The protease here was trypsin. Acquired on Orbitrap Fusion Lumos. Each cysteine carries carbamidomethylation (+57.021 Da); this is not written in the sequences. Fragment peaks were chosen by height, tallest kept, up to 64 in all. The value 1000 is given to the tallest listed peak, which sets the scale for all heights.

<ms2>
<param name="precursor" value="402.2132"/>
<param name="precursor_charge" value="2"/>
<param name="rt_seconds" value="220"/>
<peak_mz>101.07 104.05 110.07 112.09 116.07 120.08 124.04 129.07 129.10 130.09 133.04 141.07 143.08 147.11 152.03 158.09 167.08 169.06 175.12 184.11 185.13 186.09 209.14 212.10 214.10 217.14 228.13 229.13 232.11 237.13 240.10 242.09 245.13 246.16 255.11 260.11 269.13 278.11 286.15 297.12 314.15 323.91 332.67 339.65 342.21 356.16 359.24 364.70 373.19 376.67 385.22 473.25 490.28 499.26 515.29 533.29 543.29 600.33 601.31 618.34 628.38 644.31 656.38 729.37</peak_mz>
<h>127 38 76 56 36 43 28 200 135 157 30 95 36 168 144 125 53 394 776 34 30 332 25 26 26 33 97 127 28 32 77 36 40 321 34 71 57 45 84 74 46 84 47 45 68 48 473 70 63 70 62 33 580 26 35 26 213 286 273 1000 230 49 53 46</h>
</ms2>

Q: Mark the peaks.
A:
Q immonium 101.07
M immonium 104.05
R-NH3 immonium 112.09
a(2) 158.09
b(2)-NH3 169.06
y(1) 175.12
internal LA 185.13
b(2) 186.09
internal ML-CO 217.14
y(2)-NH3 229.13
internal QM-CO 232.11
y(4)-NH3(2+) 237.13
internal ML 245.13
y(2) 246.16
internal QM 260.11
a(3) 286.15
b(3)-NH3 297.12
b(3) 314.15
y(3)-NH3 342.21
y(3) 359.24
internal QML 373.19
y(4)-NH3 473.25
y(4) 490.28
y(5)-NH3 601.31
y(5) 618.34
y(6)-NH3 729.37

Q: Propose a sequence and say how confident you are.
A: GQQMLAR
Posterior probability: 99%

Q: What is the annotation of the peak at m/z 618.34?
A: The peak at m/z 618.34 belongs to y(5), i.e. the last 5 residues (QMLAR), charge 1+.

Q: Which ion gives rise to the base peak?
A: The ion y(5) accounts for m/z 618.34: the last 5 residues (QMLAR), charge 1+.

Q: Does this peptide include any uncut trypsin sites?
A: There are none.